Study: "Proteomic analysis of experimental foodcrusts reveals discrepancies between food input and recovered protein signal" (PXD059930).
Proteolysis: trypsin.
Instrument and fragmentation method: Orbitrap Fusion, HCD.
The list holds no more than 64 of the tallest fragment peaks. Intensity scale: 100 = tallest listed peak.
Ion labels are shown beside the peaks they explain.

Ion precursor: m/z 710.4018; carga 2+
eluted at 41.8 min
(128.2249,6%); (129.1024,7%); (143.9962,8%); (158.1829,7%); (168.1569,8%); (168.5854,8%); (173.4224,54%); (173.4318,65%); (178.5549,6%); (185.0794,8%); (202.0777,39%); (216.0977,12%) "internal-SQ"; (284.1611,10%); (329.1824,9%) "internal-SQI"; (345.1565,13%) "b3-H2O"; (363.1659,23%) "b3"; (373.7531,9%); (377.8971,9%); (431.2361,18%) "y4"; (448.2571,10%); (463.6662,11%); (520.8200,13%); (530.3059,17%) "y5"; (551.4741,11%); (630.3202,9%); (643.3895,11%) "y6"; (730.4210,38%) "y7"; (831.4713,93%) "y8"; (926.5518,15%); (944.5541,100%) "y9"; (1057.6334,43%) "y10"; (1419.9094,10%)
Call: FSQILTSLVQGAR
Confidence: 0.99
Monoisotopic mass: 1418.7882 Da
Precursor error: +0.6 ppm
Share of listed intensity explained: 54%
Measured neutral mass: 1418.789 Da